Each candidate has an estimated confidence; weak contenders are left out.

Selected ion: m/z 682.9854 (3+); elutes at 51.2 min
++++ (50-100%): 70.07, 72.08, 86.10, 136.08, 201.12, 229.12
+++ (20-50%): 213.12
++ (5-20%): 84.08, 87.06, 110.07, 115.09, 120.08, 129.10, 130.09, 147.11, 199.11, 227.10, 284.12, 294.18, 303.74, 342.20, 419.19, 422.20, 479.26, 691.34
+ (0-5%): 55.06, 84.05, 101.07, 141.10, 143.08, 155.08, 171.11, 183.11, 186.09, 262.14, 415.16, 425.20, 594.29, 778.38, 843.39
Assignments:
- 147.11: y1
- 262.14: y2
- 425.20: y3
- 843.39: y7
- 422.20: y7++
- 143.08: b2
- 129.10: y1-H2O
- 130.09: y1-NH3
- 115.09: a2
- 155.08: internal-PG
- 171.11: internal-VA
- 183.11: internal-LS-H2O
- 186.09: internal-AN
- 201.12: internal-LS
- 229.12: internal-DL
- 415.16: internal-NGQD
- 419.19: internal-PGYT
- 70.07: Imm-P
- 72.08: Imm-V
- 84.05: Imm-Q-NH3
- 84.08: Imm-K-NH3
- 86.10: Imm-L/I
- 87.06: Imm-N
- 101.07: Imm-Q
- 136.08: Imm-Y
Matches:
* AANGQDLSNYVAPGYTYDK: highly likely
Formula: C90H131N23O32; Calculated monoisotopic mass: 2045.9330 Da; Intensity explained: 81%; Stretches of unproven order: N3-A12, P13-T16

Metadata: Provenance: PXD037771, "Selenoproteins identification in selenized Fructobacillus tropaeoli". Sample: Fructobacillus tropaeoli. Conditions of this sample: strain: CRL 2034; material: cell-free extract; medium: MRSf; time: 24 h growth; extract: size-exclusion chromatography selenium peak fraction, trypsin digest. The digestion used trypsin. Recorded with HCD fragmentation (instrument: Q Exactive HF).